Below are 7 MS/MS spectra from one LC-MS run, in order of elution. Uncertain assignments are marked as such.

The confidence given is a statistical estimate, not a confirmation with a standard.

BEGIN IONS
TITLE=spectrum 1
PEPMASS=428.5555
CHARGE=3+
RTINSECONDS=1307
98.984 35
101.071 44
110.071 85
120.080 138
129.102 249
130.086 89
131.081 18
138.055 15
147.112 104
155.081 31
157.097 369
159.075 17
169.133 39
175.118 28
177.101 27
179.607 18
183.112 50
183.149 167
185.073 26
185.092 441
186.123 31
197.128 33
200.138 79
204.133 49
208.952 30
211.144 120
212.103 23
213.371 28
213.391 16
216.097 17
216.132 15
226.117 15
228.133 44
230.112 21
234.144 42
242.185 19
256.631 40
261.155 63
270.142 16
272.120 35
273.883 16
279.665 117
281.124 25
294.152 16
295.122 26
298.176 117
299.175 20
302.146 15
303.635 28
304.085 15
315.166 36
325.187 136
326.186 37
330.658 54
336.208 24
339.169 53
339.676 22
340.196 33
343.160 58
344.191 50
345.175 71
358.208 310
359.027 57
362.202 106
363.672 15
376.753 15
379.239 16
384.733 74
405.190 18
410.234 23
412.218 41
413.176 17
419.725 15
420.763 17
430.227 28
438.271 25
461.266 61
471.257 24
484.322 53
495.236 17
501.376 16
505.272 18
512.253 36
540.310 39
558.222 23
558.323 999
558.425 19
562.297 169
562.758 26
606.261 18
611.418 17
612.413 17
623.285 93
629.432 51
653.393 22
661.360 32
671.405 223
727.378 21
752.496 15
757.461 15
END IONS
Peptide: GVHSNQVGFPGGK, 99%
PTMs: none; Molecular formula: C56H86N18O17; Precursor mass error: +2.2 ppm; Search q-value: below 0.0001
Ions assigned:
| m/z | ion |
|---|---|
| 147.112 | y_1+ |
| 204.133 | y_2+ |
| 261.155 | y_3+ |
| 131.081 | y_3++ |
| 358.208 | y_4+ |
| 179.607 | y_4++ |
| 505.272 | y_5+ |
| 562.297 | y_6+ |
| 661.360 | y_7+ |
| 157.097 | b_2+ |
| 294.152 | b_3+ |
| 495.236 | b_5+ |
| 623.285 | b_6+ |
| 512.253 | b_10++ |
| 130.086 | y_1-NH3+ |
| 186.123 | y_2-H2O+ |
| 340.196 | y_4-H2O+ |
| 606.261 | b_6-NH3+ |
| 303.635 | b_6-NH3++ |
| 129.102 | a_2+ |
| 212.103 | internal-PGG |
| 101.071 | imm Q |
| 110.071 | imm H |
| 120.080 | imm F |
Looks chimeric with: SPLPVQSK, 2+, precursor 428.25. Ions: b_2+ 185.092, y_2+ 234.144, b_3+ 298.176, y_3+ 362.202, y_5+ 558.323, y_6+ 671.405

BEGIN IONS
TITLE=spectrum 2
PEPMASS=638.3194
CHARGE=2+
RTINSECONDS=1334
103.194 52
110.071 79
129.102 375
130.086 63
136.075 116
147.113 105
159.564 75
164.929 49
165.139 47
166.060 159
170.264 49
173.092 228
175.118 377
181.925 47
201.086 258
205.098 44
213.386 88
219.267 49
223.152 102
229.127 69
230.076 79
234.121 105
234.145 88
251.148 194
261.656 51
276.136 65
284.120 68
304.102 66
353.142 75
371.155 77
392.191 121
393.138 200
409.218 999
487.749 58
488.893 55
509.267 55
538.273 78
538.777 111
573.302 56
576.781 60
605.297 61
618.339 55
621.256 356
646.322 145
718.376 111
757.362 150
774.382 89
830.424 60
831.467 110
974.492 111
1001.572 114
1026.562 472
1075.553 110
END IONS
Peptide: AETSIQHQFSK, 99%
PTMs: none; Molecular formula: C55H86N16O19; Precursor mass error: -1.0 ppm; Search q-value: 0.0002
Ions assigned:
| m/z | ion |
|---|---|
| 147.113 | y_1+ |
| 234.145 | y_2+ |
| 509.267 | y_4+ |
| 646.322 | y_5+ |
| 774.382 | y_6+ |
| 974.492 | y_8+ |
| 487.749 | y_8++ |
| 1075.553 | y_9+ |
| 538.273 | y_9++ |
| 201.086 | b_2+ |
| 129.102 | y_1-H2O+ |
| 130.086 | y_1-NH3+ |
| 757.362 | y_6-NH3+ |
| 284.120 | b_3-H2O+ |
| 371.155 | b_4-H2O+ |
| 173.092 | a_2+ |
| 110.071 | imm H |

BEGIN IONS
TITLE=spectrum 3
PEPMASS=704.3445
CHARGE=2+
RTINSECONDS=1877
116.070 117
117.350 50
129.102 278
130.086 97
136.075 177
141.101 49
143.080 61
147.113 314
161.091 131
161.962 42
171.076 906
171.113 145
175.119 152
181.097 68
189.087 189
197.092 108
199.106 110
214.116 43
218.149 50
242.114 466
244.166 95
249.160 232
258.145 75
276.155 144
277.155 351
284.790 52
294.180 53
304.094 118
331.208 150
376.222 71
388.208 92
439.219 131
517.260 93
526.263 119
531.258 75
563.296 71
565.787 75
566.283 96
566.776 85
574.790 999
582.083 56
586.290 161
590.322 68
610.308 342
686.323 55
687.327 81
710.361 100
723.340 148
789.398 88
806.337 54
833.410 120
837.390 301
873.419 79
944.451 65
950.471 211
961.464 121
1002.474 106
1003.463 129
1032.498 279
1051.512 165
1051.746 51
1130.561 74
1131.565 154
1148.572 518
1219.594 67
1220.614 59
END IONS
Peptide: STAPTINHFYEK, 90%
PTMs: none; Molecular formula: C64H94N16O20; Precursor mass error: -6.1 ppm; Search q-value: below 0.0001
Ions assigned:
| m/z | ion |
|---|---|
| 147.113 | y_1+ |
| 276.155 | y_2+ |
| 439.219 | y_3+ |
| 586.290 | y_4+ |
| 723.340 | y_5+ |
| 837.390 | y_6+ |
| 950.471 | y_7+ |
| 1051.512 | y_8+ |
| 526.263 | y_8++ |
| 1148.572 | y_9+ |
| 574.790 | y_9++ |
| 610.308 | y_10++ |
| 189.087 | b_2+ |
| 566.776 | b_10++ |
| 129.102 | y_1-H2O+ |
| 130.086 | y_1-NH3+ |
| 258.145 | y_2-H2O+ |
| 517.260 | y_8-H2O++ |
| 1130.561 | y_9-H2O+ |
| 565.787 | y_9-H2O++ |
| 566.283 | y_9-NH3++ |
| 171.076 | b_2-H2O+ |
| 242.114 | b_3-H2O+ |
| 161.091 | a_2+ |
| 171.113 | internal-PT-CO |
| 181.097 | internal-PT-H2O |
| 199.106 | internal-PT |
| 563.296 | internal-PTINH |
| 710.361 | internal-PTINHF |
| 136.075 | imm Y |
Looks chimeric with: IYVAQQDNSTLR, 2+, precursor 704.37. Ions: y_1+ 175.119, b_2+ 277.155, b_3+ 376.222, y_5+ 590.322, y_7+ 833.410, y_8+ 961.464, y_9+ 1032.498

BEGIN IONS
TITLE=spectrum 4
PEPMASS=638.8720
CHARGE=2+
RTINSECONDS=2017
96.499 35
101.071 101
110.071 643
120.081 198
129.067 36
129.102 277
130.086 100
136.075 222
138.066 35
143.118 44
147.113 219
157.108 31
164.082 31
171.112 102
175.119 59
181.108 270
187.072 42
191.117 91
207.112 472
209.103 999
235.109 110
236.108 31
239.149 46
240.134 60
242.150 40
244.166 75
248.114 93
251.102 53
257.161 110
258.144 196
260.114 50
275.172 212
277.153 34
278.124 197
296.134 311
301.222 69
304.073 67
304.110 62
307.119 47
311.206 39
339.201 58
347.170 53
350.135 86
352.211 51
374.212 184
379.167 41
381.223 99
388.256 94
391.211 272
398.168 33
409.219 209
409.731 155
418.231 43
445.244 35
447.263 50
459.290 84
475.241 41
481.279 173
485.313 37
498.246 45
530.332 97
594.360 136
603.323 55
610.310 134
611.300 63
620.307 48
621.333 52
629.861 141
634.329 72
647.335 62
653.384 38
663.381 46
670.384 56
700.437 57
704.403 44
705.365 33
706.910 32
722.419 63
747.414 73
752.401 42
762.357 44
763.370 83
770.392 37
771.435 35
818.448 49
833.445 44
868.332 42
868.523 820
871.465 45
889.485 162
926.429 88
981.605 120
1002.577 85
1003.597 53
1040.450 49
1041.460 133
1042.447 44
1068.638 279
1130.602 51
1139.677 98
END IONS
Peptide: HASIPAGIAAIQK, 70%; alternatively HASIPAGIAALQK, 25%
Mass alone cannot separate the I and L versions.
Ions assigned for the first candidate:
| m/z | ion |
|---|---|
| 147.113 | y_1+ |
| 275.172 | y_2+ |
| 388.256 | y_3+ |
| 459.290 | y_4+ |
| 530.332 | y_5+ |
| 700.437 | y_7+ |
| 868.523 | y_9+ |
| 981.605 | y_10+ |
| 1068.638 | y_11+ |
| 1139.677 | y_12+ |
| 209.103 | b_2+ |
| 296.134 | b_3+ |
| 409.219 | b_4+ |
| 634.329 | b_7+ |
| 747.414 | b_8+ |
| 374.212 | b_8++ |
| 818.448 | b_9+ |
| 409.731 | b_9++ |
| 889.485 | b_10+ |
| 445.244 | b_10++ |
| 1002.577 | b_11+ |
| 129.102 | y_1-H2O+ |
| 130.086 | y_1-NH3+ |
| 257.161 | y_2-H2O+ |
| 258.144 | y_2-NH3+ |
| 278.124 | b_3-H2O+ |
| 391.211 | b_4-H2O+ |
| 871.465 | b_10-H2O+ |
| 181.108 | a_2+ |
| 381.223 | a_4+ |
| 629.861 | prec-H2O++ |
| 129.067 | internal-AG |
| 143.118 | internal-GI-CO |
| 171.112 | internal-GI |
| 242.150 | internal-IQ |
| 339.201 | internal-IPAG |
| 481.279 | internal-PAGIAA |
| 101.071 | imm Q |
| 110.071 | imm H |

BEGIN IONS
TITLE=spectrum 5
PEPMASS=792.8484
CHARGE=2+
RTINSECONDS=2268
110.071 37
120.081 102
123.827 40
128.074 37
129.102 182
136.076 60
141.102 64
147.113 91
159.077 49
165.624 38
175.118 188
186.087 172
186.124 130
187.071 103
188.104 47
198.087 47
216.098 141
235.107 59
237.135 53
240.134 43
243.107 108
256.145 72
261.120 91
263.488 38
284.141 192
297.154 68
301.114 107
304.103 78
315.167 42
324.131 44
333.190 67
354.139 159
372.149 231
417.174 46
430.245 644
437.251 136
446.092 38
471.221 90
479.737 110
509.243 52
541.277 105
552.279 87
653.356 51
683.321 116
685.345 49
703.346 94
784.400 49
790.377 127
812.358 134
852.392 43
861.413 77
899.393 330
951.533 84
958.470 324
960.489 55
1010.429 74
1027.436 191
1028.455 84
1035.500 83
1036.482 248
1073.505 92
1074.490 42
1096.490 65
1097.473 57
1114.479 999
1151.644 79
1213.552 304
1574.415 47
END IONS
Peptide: ADGQVSQSEMDYVR, 99%
PTMs: none; Molecular formula: C64H101N19O26S; Precursor mass error: -4.0 ppm; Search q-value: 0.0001
Ions assigned:
| m/z | ion |
|---|---|
| 175.118 | y_1+ |
| 437.251 | y_3+ |
| 552.279 | y_4+ |
| 683.321 | y_5+ |
| 812.358 | y_6+ |
| 899.393 | y_7+ |
| 1027.436 | y_8+ |
| 1114.479 | y_9+ |
| 1213.552 | y_10+ |
| 187.071 | b_2+ |
| 372.149 | b_4+ |
| 471.221 | b_5+ |
| 1010.429 | y_8-NH3+ |
| 1096.490 | y_9-H2O+ |
| 1097.473 | y_9-NH3+ |
| 354.139 | b_4-H2O+ |
| 159.077 | a_2+ |
| 216.098 | a_3+ |
| 186.087 | internal-GQ |
| 297.154 | internal-QVS-H2O |
| 301.114 | internal-DGQ |
| 315.167 | internal-QVS |
| 136.076 | imm Y |

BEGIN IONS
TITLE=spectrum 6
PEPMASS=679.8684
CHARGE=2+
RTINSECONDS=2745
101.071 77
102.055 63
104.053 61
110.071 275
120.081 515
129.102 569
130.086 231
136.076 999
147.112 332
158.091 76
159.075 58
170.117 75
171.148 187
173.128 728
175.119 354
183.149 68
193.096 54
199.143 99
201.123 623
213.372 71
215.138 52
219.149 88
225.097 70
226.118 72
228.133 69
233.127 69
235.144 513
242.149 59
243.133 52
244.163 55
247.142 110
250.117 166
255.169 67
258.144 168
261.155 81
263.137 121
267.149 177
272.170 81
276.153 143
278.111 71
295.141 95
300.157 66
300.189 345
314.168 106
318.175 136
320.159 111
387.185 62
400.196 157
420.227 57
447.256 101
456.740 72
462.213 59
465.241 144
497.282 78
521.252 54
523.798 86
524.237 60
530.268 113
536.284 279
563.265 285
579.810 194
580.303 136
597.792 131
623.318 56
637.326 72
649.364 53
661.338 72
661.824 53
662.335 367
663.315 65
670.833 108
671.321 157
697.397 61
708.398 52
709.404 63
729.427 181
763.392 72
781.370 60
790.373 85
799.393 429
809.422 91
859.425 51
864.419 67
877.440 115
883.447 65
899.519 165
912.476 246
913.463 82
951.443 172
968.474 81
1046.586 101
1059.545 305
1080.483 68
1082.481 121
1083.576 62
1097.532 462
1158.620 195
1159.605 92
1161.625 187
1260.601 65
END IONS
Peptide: SIVFLHVTGEEK, 85%; alternatively SLVFLHVTGEEK, 15%
Mass alone cannot separate the I and L versions.
PTMs: none; Molecular formula: C62H99N15O19; Precursor mass error: -1.4 ppm; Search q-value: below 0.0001
Ions assigned for the first candidate:
| m/z | ion |
|---|---|
| 147.112 | y_1+ |
| 276.153 | y_2+ |
| 462.213 | y_4+ |
| 563.265 | y_5+ |
| 662.335 | y_6+ |
| 799.393 | y_7+ |
| 400.196 | y_7++ |
| 912.476 | y_8+ |
| 456.740 | y_8++ |
| 1059.545 | y_9+ |
| 530.268 | y_9++ |
| 1158.620 | y_10+ |
| 579.810 | y_10++ |
| 201.123 | b_2+ |
| 300.189 | b_3+ |
| 447.256 | b_4+ |
| 697.397 | b_6+ |
| 1083.576 | b_10+ |
| 129.102 | y_1-H2O+ |
| 130.086 | y_1-NH3+ |
| 258.144 | y_2-H2O+ |
| 387.185 | y_3-H2O+ |
| 781.370 | y_7-H2O+ |
| 173.128 | a_2+ |
| 497.282 | internal-VFLH |
| 102.055 | imm E |
| 110.071 | imm H |
| 120.081 | imm F |
Looks chimeric with: VYGYNNIAFGNK, 2+, precursor 680.34. Ions: y_2+ 261.155, b_2+ 263.137, y_3+ 318.175, b_3+ 320.159, y_4+ 465.241, y_5+ 536.284, y_6+ 649.364, y_10+ 1097.532, y_11+ 1260.601

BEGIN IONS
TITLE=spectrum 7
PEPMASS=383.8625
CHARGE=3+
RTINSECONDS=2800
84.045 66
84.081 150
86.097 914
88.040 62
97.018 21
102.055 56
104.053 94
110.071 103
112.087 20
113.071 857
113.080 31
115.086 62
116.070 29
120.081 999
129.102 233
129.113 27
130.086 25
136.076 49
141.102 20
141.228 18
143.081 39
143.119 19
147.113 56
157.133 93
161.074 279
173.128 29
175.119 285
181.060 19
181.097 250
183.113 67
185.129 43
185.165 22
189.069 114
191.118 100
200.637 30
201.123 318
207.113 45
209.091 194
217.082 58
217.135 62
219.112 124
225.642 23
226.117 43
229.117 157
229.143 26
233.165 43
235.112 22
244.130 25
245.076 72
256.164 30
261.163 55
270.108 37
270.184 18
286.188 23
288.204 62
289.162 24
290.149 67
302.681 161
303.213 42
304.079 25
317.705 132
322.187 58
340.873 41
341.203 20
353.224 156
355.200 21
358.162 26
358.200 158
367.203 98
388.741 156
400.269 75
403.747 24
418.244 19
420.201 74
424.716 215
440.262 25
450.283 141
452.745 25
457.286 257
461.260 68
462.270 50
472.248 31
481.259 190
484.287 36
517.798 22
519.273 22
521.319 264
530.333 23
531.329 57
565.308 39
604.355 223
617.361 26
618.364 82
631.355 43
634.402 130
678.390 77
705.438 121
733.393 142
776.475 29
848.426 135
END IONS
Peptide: GMLDEFGPKR, 99%
PTMs: none; Molecular formula: C50H80N14O15S; Precursor mass error: +0.7 ppm; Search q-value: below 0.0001
Ions assigned:
| m/z | ion |
|---|---|
| 175.119 | y_1+ |
| 303.213 | y_2+ |
| 400.269 | y_3+ |
| 200.637 | y_3++ |
| 457.286 | y_4+ |
| 604.355 | y_5+ |
| 302.681 | y_5++ |
| 733.393 | y_6+ |
| 367.203 | y_6++ |
| 848.426 | y_7+ |
| 424.716 | y_7++ |
| 481.259 | y_8++ |
| 189.069 | b_2+ |
| 286.188 | y_2-NH3+ |
| 440.262 | y_4-NH3+ |
| 358.200 | y_6-H2O++ |
| 472.248 | y_8-H2O++ |
| 161.074 | a_2+ |
| 201.123 | internal-LD-CO |
| 217.082 | internal-DE-CO |
| 229.117 | internal-LD |
| 245.076 | internal-DE |
| 358.162 | internal-LDE |
| 84.045 | imm E-H2O |
| 84.081 | imm K-NH3 |
| 86.097 | imm L/I |
| 88.040 | imm D |
| 102.055 | imm E |
| 104.053 | imm M |
| 112.087 | imm R-NH3 |
| 120.081 | imm F |
| 129.113 | imm R |

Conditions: The sample is from Maribacter sp. MAR_2009_72. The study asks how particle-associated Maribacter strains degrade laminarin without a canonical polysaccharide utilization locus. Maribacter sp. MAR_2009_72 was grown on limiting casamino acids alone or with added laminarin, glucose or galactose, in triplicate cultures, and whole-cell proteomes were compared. Conditions of this sample: strain: MAR_2009_72 (DSM 29384); material: cells; medium: HaHa_100V with 0.3 g/L casamino acids; treatment: galactose; dose: 2 g/L; time: harvest at OD600 0.25. Enzymatic digestion was performed using trypsin. Acquisition: HCD on Q Exactive HF.